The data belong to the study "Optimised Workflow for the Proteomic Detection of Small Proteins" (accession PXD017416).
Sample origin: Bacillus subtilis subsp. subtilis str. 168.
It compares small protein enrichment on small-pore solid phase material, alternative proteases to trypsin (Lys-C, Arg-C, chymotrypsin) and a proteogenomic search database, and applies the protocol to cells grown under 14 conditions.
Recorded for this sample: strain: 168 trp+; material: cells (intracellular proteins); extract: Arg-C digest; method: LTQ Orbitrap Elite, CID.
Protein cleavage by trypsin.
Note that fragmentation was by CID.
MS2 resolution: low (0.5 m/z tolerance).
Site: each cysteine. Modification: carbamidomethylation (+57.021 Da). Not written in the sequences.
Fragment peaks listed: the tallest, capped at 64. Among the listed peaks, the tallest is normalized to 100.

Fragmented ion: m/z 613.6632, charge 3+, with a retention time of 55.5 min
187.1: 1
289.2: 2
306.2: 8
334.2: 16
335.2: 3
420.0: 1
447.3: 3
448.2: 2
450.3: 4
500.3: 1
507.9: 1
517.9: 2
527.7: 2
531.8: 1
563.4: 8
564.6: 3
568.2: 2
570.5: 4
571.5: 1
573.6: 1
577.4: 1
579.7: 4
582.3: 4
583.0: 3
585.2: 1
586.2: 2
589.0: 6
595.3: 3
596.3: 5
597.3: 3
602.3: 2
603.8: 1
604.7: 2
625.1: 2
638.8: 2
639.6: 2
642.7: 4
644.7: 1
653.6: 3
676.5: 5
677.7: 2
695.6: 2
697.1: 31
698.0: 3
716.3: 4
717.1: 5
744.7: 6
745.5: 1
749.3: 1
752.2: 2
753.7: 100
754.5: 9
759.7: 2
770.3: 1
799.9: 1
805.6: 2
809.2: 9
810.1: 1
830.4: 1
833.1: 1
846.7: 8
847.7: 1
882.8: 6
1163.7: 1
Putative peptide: FWLSQDKEELLKVFG [confident, 99%]
Calculated monoisotopic mass: 1837.9614 Da; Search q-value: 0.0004; Protein: S-ribosylhomocysteine lyase (luxS, O34667); Order taken from the database: Q5-E8, K12-V13
Fragment matches: 306.2 a2 | 334.2 b2 | 447.3 b3 | 450.3 y4 | 517.9 b8++ | 563.4 y5 | 564.6 y5 isotope | 582.3 b9++ | 638.8 b10++ | 653.6 y11++ | 676.5 y6 | 677.7 y6 isotope | 695.6 b11++ | 697.1 y12++ | 753.7 y13++ | 805.6 y7 | 809.2 b13++ | 846.7 y14++ | 882.8 b14++